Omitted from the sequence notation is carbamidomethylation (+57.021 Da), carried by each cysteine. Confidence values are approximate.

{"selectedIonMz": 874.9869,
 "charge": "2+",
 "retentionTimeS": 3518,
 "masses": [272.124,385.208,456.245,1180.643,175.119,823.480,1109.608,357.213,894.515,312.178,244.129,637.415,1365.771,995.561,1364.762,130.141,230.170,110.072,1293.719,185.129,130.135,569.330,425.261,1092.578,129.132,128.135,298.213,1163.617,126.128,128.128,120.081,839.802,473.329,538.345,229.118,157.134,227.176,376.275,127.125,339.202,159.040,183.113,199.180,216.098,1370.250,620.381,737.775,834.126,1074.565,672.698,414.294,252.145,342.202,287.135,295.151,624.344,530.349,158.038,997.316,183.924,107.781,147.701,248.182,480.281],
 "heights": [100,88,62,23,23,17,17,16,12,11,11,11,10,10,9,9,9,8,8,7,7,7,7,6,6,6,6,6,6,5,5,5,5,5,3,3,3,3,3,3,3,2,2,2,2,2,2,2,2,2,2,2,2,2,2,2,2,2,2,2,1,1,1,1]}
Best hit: (carb)-DLIALANTAGEVLLHR
Assignment confidence: 0.99
Could also be: nothing close
Molecular formula: C76H129N23O24
Calculated mass: 1747.9581 Da
Error: +0.7 ppm
Intensity explained: 83%
Source protein: Anaphase-promoting complex subunit 4 (ANAPC4, Q9UJX5)
Position in protein: 33-48
Protein's organism: Homo sapiens
Measured neutral mass: 1747.959 Da
Labelled peaks: 175.119 = y1 | 312.178 = y2 | 425.261 = y3 | 538.345 = y4 | 637.415 = y5 | 823.480 = y7 | 894.515 = y8 | 995.561 = y9 | 1109.608 = y10 | 1180.643 = y11 | 1293.719 = y12 | 1364.762 = y13 | 159.040 = b1 | 272.124 = b2 | 385.208 = b3 | 456.245 = b4 | 569.330 = b5 | 295.151 = y2-NH3 | 1092.578 = y10-NH3 | 1163.617 = y11-NH3 | 244.129 = a2 | 357.213 = a3 | 157.134 = int. IA-CO | 185.129 = int. IA | 199.180 = int. LI-CO | 216.098 = int. NT | 227.176 = int. LI | 229.118 = int. EV | 287.135 = int. ANT | 298.213 = int. LIA | 342.202 = int. EVL | 110.072 = imm(H) | 1365.771 = y13 isotope

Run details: Sample species: Homo sapiens. Sample conditions: strain: U1810; material: lung cancer cell line cells; time: 32 h after transfection; method: TMT-10plex, HiRIEF, Q Exactive. The protease used was trypsin. Peptides were fragmented with HCD.